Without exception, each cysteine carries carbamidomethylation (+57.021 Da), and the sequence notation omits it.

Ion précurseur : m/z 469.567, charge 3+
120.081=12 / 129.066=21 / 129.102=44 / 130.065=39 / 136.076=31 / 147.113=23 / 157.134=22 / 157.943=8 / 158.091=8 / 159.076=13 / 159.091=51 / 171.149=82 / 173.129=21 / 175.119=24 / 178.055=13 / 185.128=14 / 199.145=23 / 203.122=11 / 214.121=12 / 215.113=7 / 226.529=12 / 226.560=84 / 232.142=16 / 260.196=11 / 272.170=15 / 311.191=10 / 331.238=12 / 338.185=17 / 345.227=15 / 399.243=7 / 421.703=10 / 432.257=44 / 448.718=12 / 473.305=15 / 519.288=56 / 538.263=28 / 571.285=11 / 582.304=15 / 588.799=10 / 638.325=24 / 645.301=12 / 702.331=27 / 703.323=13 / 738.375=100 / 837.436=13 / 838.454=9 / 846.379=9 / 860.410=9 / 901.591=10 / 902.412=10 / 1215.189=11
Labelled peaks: y1-NH3 at 158.091, imm W at 159.091, y1 at 175.119, a2 at 203.122, y2-NH3 at 215.113, y2 at 232.142, y3 at 345.227, y4 at 432.257, y5 at 519.288, y10^2 at 588.799, y11^2 at 638.325, b5 at 645.301, b6 at 702.331
Best candidate: MVREEGWSSLGR - 0.99
Explained intensity: 27%
Bond coverage: 9 of 11
Measured neutral mass: 1405.679 Da

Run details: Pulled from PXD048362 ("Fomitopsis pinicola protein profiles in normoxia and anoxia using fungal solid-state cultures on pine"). This one is from Fomitopsis pinicola. Digestion protease: trypsin. Data were collected on Orbitrap Exploris 480.